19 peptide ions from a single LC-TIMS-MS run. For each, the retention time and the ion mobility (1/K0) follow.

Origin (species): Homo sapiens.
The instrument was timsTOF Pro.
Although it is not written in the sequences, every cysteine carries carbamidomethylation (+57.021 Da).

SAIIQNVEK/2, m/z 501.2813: 30.7 min, 1/K0 0.840
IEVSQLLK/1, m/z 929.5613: 55.4 min, 1/K0 1.238
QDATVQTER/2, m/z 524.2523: 13.1 min, 1/K0 0.832
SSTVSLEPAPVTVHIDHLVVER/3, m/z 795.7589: 67.1 min, 1/K0 0.964
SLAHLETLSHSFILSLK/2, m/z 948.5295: 75.5 min, 1/K0 1.230
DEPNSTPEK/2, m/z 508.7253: 9.8 min, 1/K0 0.814
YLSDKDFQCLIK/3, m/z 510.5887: 58.6 min, 1/K0 0.783
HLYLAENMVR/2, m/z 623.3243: 43.2 min, 1/K0 0.952
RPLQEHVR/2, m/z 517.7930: 0.1 min, 1/K0 0.845
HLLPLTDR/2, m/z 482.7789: 37.7 min, 1/K0 0.850
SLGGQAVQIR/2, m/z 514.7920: 34.7 min, 1/K0 0.851
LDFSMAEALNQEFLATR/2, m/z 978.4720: 96.3 min, 1/K0 1.166
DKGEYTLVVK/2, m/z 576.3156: 35.2 min, 1/K0 0.887
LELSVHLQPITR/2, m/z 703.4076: 59.9 min, 1/K0 1.015
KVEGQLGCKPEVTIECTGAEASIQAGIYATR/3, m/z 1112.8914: 62.0 min, 1/K0 1.097
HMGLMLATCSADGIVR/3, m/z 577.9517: 58.7 min, 1/K0 0.913
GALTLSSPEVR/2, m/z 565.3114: 44.5 min, 1/K0 0.904
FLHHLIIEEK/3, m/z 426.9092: 37.3 min, 1/K0 0.786
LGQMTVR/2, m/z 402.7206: 25.1 min, 1/K0 0.768